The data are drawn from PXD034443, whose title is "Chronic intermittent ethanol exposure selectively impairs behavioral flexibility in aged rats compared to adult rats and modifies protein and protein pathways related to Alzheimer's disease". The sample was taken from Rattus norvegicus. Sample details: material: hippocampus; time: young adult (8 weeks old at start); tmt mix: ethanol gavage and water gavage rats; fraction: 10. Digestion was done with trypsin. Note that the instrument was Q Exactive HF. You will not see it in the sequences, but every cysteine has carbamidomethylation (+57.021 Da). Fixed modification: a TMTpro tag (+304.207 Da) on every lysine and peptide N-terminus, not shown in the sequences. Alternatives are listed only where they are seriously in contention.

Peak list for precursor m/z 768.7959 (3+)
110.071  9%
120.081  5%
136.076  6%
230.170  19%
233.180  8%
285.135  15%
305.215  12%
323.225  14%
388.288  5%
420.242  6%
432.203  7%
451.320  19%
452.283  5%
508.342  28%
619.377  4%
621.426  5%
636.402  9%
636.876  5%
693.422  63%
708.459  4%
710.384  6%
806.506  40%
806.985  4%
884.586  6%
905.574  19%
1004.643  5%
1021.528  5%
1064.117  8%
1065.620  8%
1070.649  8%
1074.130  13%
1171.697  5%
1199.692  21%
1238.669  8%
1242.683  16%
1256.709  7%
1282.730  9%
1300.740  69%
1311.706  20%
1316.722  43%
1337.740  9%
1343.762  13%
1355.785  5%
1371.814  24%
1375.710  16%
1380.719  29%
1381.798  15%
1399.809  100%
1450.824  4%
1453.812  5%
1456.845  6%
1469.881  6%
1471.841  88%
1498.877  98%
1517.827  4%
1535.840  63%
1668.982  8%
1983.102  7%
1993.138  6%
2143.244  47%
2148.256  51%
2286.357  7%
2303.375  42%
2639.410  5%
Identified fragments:
120.081: immonium F
305.215: cleaved tag
451.320: y1
452.283: b1
508.342: y2
619.377: y3-NH3
636.402: y3
693.422: y4
806.506: y5
884.586: b2
905.574: y6
1004.643: y7
1070.649: b4
1171.697: a5
1199.692: b5
1282.730: b6-H2O
1300.740: b6
1371.814: a7
1381.798: b7-H2O
1399.809: b7
1498.877: b8
1668.982: b10
Proposed sequence: FKGEETVVIGQGK - 0.99
Modifications: only the fixed ones | Precursor mass error: -0.5 ppm | Share of listed intensity explained: 47% | Cleavages seen: 11 of 12 | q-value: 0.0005 | Species: Rattus norvegicus | Precursor neutral mass: 2303.366 Da